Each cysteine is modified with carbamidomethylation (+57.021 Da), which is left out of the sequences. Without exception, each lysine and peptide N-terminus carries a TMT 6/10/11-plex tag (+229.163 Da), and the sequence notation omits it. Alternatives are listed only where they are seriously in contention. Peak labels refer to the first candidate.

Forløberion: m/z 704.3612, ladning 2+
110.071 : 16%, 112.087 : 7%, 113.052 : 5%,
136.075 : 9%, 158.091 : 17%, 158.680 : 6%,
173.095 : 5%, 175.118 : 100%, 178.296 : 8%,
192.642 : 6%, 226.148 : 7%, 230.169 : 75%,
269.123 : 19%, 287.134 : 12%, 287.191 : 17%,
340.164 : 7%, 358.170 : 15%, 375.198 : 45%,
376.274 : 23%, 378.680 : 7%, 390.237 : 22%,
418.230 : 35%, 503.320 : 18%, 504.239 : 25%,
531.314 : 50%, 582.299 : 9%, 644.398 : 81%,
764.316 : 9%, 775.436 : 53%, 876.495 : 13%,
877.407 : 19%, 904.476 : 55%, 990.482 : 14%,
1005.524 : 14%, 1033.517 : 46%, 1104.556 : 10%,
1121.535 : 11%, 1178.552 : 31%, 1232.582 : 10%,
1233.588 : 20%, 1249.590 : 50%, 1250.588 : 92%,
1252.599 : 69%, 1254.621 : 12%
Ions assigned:
175.118  y1+ +R
375.198  y3+ +AE
504.239  y4+ +E
764.316  y6+ +ME
877.407  y7+ +L
990.482  y8+ +L
1121.535  y9+ +M
287.191  b1+ +G
418.230  b2+ +M
531.314  b3+ +L
644.398  b4+ +L
775.436  b5+ +M
904.476  b6+ +E
1033.517  b7+ +E
1104.556  b8+ +A
1233.588  b9+ +E
158.091  y1-NH3+
287.134  y2-NH3+
358.170  y3-NH3+
390.237  a2+
503.320  a3+
1005.524  a7+
112.087  R-NH3 immonium
230.169  tag ion
Sequences that fit:
1. GMLLMEEAER [0.99]
Formula: C56[13C]4H103N14[15N]O19S2 | Calculated mass: 1406.7101 Da | Intensity explained: 66% | Bond coverage: 9 of 9 | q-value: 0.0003 | Measured neutral mass: 1406.708 Da | Peptide ends: one end was not made by the enzyme | Residues whose order the peaks leave open: none

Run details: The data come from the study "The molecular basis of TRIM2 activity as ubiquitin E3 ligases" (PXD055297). Species listed for the study: Homo sapiens and Mus musculus. Protease used: trypsin. The spectra were recorded with HCD fragmentation.